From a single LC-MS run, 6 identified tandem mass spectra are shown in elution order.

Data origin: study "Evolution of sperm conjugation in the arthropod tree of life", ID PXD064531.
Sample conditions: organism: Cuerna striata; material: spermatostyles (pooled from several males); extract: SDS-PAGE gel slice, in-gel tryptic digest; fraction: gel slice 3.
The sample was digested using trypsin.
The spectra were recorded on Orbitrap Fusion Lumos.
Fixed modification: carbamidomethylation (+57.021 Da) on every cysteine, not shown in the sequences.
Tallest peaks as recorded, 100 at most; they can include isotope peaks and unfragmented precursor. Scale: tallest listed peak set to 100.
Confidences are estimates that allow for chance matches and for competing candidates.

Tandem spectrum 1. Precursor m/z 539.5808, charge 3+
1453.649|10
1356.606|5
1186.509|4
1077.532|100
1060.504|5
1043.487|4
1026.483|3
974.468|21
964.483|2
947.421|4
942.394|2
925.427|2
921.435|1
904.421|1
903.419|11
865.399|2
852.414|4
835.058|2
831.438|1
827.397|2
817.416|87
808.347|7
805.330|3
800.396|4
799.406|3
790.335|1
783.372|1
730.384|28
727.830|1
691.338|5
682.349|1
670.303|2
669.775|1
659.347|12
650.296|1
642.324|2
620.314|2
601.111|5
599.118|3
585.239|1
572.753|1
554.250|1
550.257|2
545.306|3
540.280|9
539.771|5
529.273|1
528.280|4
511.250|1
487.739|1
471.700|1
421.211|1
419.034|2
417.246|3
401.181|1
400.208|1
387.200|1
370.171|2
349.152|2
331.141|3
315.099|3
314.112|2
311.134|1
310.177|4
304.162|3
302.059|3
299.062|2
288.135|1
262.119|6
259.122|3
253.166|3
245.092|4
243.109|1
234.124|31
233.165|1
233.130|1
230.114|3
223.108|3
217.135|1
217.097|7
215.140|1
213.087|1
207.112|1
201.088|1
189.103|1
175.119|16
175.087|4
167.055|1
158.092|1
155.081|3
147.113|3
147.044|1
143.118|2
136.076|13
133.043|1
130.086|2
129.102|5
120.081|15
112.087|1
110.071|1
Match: YPGLCTNEKDEYK (probable, 90%)
Modified residues: only the fixed ones; Error: +1.1 ppm; Bonds covered: 10 of 12; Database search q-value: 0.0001
Peak identities: {"129.10": "y1-18", "130.09": "y1-17", "133.04": "imm. C(cam)", "136.08": "imm. Y", "147.11": "y1", "233.13": "a2", "243.11": "b2-18", "310.18": "y2", "421.21": "y3-18", "554.25": "y4", "585.24": "y9-17^2", "650.30": "y10^2", "670.30": "y11-17^2", "682.35": "y5", "925.43": "y7", "1026.48": "y8", "1186.51": "y9", "1356.61": "y11", "1453.65": "y12"}
Probable second peptide in the scan: NFSANQLER/2 at m/z 539.77, with y1 175.12, b2 262.12, y2 304.16, b3 349.15, y3 417.25, y4 545.31, y5 659.35, y6 730.38, y7 817.42, b8 904.42, y8 964.48

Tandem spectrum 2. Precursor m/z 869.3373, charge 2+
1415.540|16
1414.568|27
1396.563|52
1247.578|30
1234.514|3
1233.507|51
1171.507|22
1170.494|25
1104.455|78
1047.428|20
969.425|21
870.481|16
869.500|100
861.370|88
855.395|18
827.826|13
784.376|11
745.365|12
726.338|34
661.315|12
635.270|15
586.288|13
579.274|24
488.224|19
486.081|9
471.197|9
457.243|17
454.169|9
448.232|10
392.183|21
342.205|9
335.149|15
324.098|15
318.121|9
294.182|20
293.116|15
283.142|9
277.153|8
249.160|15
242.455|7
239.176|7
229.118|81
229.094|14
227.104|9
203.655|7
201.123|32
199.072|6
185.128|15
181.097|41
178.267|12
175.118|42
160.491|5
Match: YCEDSNNEFMLCR (confident, 99%)
Modified residues: only the fixed ones; Error: +0.4 ppm; Bonds covered: 9 of 12; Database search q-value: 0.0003
Peak identities: {"175.12": "y1", "318.12": "y2-17", "324.10": "b2", "335.15": "y2", "448.23": "y3", "579.27": "y4", "726.34": "y5", "855.40": "y6", "969.43": "y7", "1170.49": "y9", "1171.51": "y9 iso1", "1396.56": "y11-18", "1414.57": "y11"}

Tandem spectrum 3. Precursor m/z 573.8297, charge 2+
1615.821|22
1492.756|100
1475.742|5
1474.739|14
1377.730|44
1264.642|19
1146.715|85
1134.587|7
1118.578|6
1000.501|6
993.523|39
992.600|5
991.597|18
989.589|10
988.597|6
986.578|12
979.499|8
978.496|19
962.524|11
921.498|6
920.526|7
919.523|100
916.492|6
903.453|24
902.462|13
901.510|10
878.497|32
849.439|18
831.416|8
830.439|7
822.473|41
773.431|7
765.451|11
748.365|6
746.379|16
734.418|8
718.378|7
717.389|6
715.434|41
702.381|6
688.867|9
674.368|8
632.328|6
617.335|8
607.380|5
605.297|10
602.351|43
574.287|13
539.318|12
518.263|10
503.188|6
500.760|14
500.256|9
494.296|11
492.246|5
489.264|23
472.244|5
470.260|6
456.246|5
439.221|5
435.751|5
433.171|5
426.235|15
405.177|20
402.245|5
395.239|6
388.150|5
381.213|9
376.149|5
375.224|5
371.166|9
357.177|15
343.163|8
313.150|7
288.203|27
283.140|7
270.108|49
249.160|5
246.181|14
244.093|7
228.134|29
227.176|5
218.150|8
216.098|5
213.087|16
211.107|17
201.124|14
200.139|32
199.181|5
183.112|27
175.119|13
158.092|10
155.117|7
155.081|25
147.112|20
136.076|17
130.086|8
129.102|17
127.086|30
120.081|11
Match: LNPGSALLYAK (confident, 99%)
Modified residues: none; Error: +0.3 ppm; Bonds covered: 8 of 10; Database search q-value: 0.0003
Peak identities: {"129.10": "y1-18", "130.09": "y1-17", "136.08": "imm. Y", "147.11": "y1", "200.14": "a2", "201.12": "y2-17", "211.11": "b2-17", "216.10": "int. GSA", "218.15": "y2", "228.13": "b2", "313.15": "int. PGSA", "381.21": "y3", "426.24": "int. PGSAL", "494.30": "y4", "539.32": "int. PGSALL", "607.38": "y5", "765.45": "y7", "822.47": "y8", "901.51": "y9-18", "919.52": "y9", "920.53": "y9 iso1"}
Probable second peptide in the scan: GPDYILNEVK/2 at m/z 574.30, with b2 155.08, y2 246.18, b3 270.11, y3 375.22, b4 433.17, y4 489.26, y5 602.35, y6 715.43, y7 878.50, y8 993.52

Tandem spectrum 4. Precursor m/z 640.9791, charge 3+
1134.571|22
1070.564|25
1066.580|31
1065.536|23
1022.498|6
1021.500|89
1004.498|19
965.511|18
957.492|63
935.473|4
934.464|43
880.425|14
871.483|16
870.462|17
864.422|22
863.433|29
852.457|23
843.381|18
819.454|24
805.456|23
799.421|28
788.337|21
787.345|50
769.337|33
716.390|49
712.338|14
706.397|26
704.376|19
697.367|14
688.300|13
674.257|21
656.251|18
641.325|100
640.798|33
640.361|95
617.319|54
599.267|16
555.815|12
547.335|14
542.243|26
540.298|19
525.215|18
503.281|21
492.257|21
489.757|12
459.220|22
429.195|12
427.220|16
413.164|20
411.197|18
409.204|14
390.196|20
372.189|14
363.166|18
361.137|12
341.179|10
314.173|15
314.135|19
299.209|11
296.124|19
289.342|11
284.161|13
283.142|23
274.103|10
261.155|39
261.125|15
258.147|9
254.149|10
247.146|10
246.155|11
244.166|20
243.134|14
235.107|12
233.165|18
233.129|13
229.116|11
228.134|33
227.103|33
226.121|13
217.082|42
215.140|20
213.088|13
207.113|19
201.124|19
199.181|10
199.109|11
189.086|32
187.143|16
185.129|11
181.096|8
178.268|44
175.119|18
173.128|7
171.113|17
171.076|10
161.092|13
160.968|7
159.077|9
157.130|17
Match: STGDPESLISAM[+15.9949]VNLEGGK (confident, 99%)
Modified residues: oxidation on M12; Error: +0.4 ppm; Bonds covered: 12 of 18; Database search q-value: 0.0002
Peak identities: {"161.09": "a2", "171.08": "b2-18", "189.09": "b2", "261.16": "y3", "274.10": "int. TGD", "296.12": "int. PES-18", "314.14": "int. PES", "361.14": "b4", "372.19": "y4-18", "390.20": "y4", "427.22": "int. PESL", "459.22": "y9-17^2", "503.28": "y5", "540.30": "int. PESLI", "617.32": "y6", "656.25": "b7-18", "674.26": "b7", "716.39": "y7", "769.34": "b8-18", "787.35": "b8", "863.43": "y8", "870.46": "y9-64", "934.46": "y9", "935.47": "y9 iso1", "957.49": "y10-64", "1021.50": "y10", "1022.50": "y10 iso1", "1134.57": "y11"}

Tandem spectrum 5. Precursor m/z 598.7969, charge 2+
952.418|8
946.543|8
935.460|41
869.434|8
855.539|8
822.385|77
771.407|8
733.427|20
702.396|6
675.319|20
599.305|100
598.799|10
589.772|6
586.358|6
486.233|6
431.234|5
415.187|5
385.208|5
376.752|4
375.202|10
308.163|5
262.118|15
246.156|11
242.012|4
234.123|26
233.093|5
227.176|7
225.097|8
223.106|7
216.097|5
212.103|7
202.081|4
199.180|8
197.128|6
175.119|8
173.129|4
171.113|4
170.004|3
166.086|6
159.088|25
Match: NFIFWQDAR (confident, 99%)
Modified residues: none; Error: +1.5 ppm; Bonds covered: 5 of 8; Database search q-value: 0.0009
Peak identities: {"175.12": "y1", "234.12": "a2", "246.16": "y2", "262.12": "b2", "375.20": "b3", "675.32": "y5", "822.39": "y6", "935.46": "y7"}

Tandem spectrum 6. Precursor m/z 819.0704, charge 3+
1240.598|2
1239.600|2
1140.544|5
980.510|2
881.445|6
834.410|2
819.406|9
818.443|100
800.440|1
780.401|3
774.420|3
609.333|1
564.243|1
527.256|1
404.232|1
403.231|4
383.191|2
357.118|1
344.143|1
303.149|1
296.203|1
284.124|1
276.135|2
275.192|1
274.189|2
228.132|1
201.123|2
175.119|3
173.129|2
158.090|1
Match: FQVSAETAPGEVVCVTGGSFSLGR (probable, 90%)
Modified residues: only the fixed ones; Error: +1.8 ppm; Bonds covered: 8 of 23; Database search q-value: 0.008
Peak identities: {"158.09": "y1-17", "173.13": "int. VT-28", "175.12": "y1", "201.12": "int. VT", "228.13": "int. QV", "276.14": "b2", "284.12": "int. PGE", "383.19": "int. PGEV", "780.40": "y8", "834.41": "b8", "881.45": "y9", "980.51": "y10", "1140.54": "y11", "1239.60": "y12", "1240.60": "y12 iso1"}